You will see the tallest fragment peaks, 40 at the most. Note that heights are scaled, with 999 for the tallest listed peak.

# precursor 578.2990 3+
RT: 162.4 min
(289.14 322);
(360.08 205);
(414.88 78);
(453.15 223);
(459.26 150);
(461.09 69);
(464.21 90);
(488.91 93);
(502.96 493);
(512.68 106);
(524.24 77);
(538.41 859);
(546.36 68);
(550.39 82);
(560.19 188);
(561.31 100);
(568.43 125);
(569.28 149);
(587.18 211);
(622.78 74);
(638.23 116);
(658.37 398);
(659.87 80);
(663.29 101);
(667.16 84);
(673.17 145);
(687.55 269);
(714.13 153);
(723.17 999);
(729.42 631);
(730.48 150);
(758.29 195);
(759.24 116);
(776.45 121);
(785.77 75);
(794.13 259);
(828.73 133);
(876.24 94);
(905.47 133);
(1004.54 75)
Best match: KQDDFAAEVAAQVAAAK
Match confidence: confident
Elemental formula: C75H121N21O26; Precursor error: -2.3 ppm; Intensity explained: 76%; Cleavages seen: 9 of 16; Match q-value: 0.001; Measured neutral mass: 1731.875 Da
Labelled peaks: 723.17 b14^2+; 538.41 b10^2+; 729.42 y8; 502.96 b9^2+; 658.37 y7; 289.14 y3; 687.55 b13^2+; 794.13 b16^2+ or y16-18^2+; 453.15 b8^2+; 587.18 y6; 360.08 y4; 758.29 b7-18 or b15^2+; 730.48 y8 isotope; 459.26 y5; 569.28 y6-18; 905.47 b8; 776.45 b7; 638.23 b12^2+; 550.39 y12^2+; 414.88 y9^2+; 1004.54 b9

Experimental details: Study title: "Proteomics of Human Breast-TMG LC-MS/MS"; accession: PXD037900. Triton X-100 decellularization, freeze-drying; urea/ProteaseMAX solubilization, DTT/chloroacetamide, trypsin/LysC digestion, C18 SPE cleanup; nanoLC (PepMap C18) on LTQ-Orbitrap Elite, data-dependent MS/MS. Sample details: organism: Homo sapiens; material: decellularized breast tissue extracellular matrix; method: nanoLC-MS/MS, LTQ-Orbitrap Elite. The protease here was trypsin. Fragmented by CID. Fragment m/z values are accurate only to about 0.5.